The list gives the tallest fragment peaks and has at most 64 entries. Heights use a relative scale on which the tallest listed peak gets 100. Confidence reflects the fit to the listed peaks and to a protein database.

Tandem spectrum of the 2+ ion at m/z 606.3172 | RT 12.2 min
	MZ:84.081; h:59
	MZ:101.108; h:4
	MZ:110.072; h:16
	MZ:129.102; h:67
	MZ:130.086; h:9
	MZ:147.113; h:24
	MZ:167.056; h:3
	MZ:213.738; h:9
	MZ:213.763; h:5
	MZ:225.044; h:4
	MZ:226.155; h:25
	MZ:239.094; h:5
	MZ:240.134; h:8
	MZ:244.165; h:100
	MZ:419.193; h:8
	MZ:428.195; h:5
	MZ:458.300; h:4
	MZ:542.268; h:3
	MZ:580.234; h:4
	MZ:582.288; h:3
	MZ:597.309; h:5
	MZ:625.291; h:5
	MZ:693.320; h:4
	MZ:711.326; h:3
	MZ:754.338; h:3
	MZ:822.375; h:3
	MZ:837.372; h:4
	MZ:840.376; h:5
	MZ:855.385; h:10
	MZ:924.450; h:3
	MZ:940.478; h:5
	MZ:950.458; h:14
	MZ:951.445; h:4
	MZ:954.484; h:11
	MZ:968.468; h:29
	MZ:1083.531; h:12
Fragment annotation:
147.113  y1
244.165  y2
458.300  y4
954.484  y8
1083.531  y9
542.268  y9²⁺
625.291  b5
754.338  b6
855.385  b7
428.195  b7²⁺
968.468  b8
129.102  y1-H2O
130.086  y1-NH3
226.155  y2-H2O
240.134  b2-H2O
837.372  b7-H2O
419.193  b7-H2O²⁺
950.458  b8-H2O
951.445  b8-NH3
101.108  a1
940.478  a8
597.309  prec-H2O²⁺
84.081  K-NH3 immonium
110.072  H immonium
Assignment: KEETHETLPK
How sure: almost certain, 99%
Next best: nothing close
Chemical formula: C52H86N14O19; Mass error: +0.4 ppm; Matched intensity: 89%; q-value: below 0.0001; Protein match: Ras GTPase-activating-like protein IQGAP1 (DPMN_106592, A0A9D4K591); Protein positions: 60-69; Taxon: Dreissena polymorpha; Precursor neutral mass: 1210.620 Da

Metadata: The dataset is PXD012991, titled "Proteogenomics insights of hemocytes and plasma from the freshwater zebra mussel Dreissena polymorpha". The sample is from Dreissena polymorpha. Digest: trypsin. Acquired on Q Exactive.